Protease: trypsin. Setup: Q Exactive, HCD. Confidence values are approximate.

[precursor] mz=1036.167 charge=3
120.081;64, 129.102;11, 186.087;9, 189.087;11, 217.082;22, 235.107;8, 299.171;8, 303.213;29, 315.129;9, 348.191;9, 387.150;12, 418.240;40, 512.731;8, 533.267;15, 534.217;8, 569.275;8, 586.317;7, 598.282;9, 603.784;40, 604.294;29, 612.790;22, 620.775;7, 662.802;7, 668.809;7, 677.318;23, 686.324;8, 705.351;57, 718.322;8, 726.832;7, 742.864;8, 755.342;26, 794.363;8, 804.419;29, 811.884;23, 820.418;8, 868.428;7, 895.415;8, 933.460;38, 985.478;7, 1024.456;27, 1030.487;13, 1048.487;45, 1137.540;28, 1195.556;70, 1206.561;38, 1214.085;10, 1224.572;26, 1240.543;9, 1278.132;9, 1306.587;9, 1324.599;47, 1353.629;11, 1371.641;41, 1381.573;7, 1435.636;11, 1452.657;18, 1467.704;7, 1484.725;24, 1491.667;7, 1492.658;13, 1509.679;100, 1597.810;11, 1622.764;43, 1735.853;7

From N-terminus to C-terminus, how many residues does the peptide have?
A total of 27 residues.

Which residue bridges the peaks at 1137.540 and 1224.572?
The interval measures 87.032 and matches serine (S), residue mass 87.032.

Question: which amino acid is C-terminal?
Lysine, K.

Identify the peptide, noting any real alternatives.
SESTFKNTEISFILGQEFDEVTADDRK - 0.99

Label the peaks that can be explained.
y(2) +RK = 303.213 | y(3) +D = 418.240 | y(4) +D = 533.267 | y(6) +TA = 705.351 | y(7) +V = 804.419 | y(8) +E = 933.460 | y(9) +D = 1048.487 | y(10) +F = 1195.556 | y(10)(2+) = 598.282 | y(11) +E = 1324.599 | y(11)(2+) = 662.802 | y(12) +Q = 1452.657 | y(12)(2+) = 726.832 | y(13) +G = 1509.679 | y(13)(2+) = 755.342 | y(14) +L = 1622.764 | y(14)(2+) = 811.884 | y(15) +I = 1735.853 | y(15)(2+) = 868.428 | y(17)(2+) +SF = 985.478 | y(21)(2+) = 1214.085 | y(22)(2+) +K = 1278.132 | b(2) +SE = 217.082 | b(7) = 794.363 | b(8) +T = 895.415 | b(9) +E = 1024.456 | b(9)(2+) = 512.731 | b(10) +I = 1137.540 | b(10)(2+) = 569.275 | b(11) +S = 1224.572 | b(11)(2+) = 612.790 | b(12) +F = 1371.641 | b(12)(2+) = 686.324 | b(13) +I = 1484.725 | b(13)(2+) = 742.864 | b(14) +L = 1597.810 | y(1)-H2O = 129.102 | y(11)-H2O = 1306.587 | y(12)-NH3 = 1435.636 | y(12)-NH3(2+) = 718.322 | y(13)-H2O = 1491.667 | y(13)-NH3 = 1492.658 | b(4)-H2O = 387.150 | b(5)-H2O = 534.217 | b(11)-H2O = 1206.561 | b(11)-H2O(2+) = 603.784 | b(12)-H2O = 1353.629 | b(12)-H2O(2+) = 677.318 | b(13)-NH3 = 1467.704 | a(2) = 189.087 | p-NH3(3+) = 1030.487 | internal GQ = 186.087 | internal SF = 235.107 | internal LGQ = 299.171 | internal GQE = 315.129 | internal ISF = 348.191 | F immonium = 120.081

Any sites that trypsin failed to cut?
Missed cleavage count: 2; located after K6 and R26.

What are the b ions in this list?
b2, b7, b8, b9, b10, b11, b12, b13 and b14.